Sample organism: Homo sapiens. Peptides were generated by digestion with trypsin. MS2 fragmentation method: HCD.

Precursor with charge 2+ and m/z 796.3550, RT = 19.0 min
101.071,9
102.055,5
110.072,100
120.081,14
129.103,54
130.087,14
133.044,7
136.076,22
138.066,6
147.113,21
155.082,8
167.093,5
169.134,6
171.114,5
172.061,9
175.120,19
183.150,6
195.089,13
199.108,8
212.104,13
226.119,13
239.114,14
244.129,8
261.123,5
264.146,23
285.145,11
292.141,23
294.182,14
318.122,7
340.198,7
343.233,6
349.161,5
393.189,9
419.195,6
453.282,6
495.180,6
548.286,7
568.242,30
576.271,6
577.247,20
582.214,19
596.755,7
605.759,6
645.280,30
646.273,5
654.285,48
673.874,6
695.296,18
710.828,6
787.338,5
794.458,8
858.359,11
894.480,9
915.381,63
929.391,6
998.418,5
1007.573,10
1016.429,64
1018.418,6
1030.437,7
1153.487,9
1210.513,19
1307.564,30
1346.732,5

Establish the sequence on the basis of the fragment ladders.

The neutral mass calculated from the precursor m/z 796.3550 and charge 2+ is 1590.695 Da.

y ladder as read from the C-terminus, with water plus a proton (19.018) as the base:
y1 175.120: +156.102 = R
y3 495.180: +320.060 = perhaps C(+57.02) + C(+57.02)
y4 582.214: +87.034 = S
y5 695.296: +113.082 = L/I
y6 858.359: +163.063 = Y
y7 915.381: +57.022 = G
y8 1016.429: +101.048 = T
y9 1153.487: +137.058 = H
y10 1210.513: +57.026 = G
y11 1307.564: +97.051 = P
Step from the last y ion to MH+: 284.14 = possibly F + H (order not shown)

b fragments, read from the N-terminus, starting with one proton (1.007):
b(n) 172.061: +171.054 = possibly G + N (order not shown)
b(n) 285.145: +113.084 = L/I

So far the sequence reads [171.054]LPGHTGYLS[320.060]R, with masses in place of the unread parts. L is written for L/I.

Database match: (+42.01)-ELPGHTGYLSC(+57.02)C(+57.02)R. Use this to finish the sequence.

- (+42.01)-E: calculated 171.053, observed 171.054
- C(+57.02)C(+57.02): calculated 320.061, observed 320.060
Its calculated mass is 1590.692 Da, and the precursor gives 1590.695.

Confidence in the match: 0.99
Peak assignments: 175.120 (y1), 495.180 (y3), 582.214 (y4), 695.296 (y5), 858.359 (y6), 915.381 (y7), 1016.429 (y8), 1153.487 (y9), 577.247 (y9(2+)), 1210.513 (y10), 605.759 (y10(2+)), 1307.564 (y11), 654.285 (y11(2+)), 710.828 (y12(2+)), 172.061 (b1), 285.145 (b2), 318.122 (y2-NH3), 998.418 (y8-H2O), 568.242 (y9-H2O(2+)), 596.755 (y10-H2O(2+)), 645.280 (y11-H2O(2+)), 155.082 (int(PG)), 167.093 (int(GH-CO)), 195.089 (int(GH)), 239.114 (int(HT)), 292.141 (int(PGH)), 393.189 (int(PGHT)), 102.055 (Imm-E), 110.072 (Imm-H), 133.044 (Imm-C(cam)), 136.076 (Imm-Y)